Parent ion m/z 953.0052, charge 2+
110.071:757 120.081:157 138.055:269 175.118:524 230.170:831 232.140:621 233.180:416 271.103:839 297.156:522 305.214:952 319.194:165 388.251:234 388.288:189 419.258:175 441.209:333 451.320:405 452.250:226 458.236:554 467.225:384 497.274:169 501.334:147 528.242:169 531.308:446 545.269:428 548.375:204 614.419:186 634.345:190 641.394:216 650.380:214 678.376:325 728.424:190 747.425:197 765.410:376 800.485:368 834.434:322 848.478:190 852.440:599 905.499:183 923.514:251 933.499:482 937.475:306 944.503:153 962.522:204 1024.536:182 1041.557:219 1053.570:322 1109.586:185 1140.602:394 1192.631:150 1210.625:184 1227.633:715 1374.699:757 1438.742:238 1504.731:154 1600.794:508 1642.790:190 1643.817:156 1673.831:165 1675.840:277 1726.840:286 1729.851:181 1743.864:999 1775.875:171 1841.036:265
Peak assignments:
y1: 175.118
y2: 232.140
y4: 458.236
y5: 545.269
y10: 1053.570
y11: 1140.602
y12: 1227.633
y13: 1374.699
b2: 531.308
b3: 678.376
b4: 765.410
b5: 852.440
y4-NH3: 441.209
y5-NH3: 528.242
y9-NH3: 937.475
b5-H2O: 834.434
b6-H2O: 933.499
a3: 650.380
internal PAQ: 297.156
internal PAQIS: 497.274
immonium F: 120.081
cleaved tag: 305.214
Candidate: [+304.2071]-PEFSSVPAQISPEGR
Chance of being right: 99%
Theoretical neutral mass: 1903.9964 Da | Precursor mass error: -0.3 ppm | Matched intensity: 45% | From protein: Talin-1 (Tln1, P26039) | Neutral mass: 1903.996 Da | Termini: one end was not made by the enzyme

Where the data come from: The specimen is from Mus musculus. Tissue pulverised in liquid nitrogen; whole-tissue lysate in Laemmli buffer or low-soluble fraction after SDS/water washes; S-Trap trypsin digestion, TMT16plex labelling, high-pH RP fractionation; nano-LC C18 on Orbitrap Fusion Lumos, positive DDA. Sample conditions: strain: C57BL/6J; genotype: wild type; mixed in run: ages 6, 15, 24 and 30 months. The proteins underwent trypsin digestion. Note that the instrument was Orbitrap Fusion Lumos.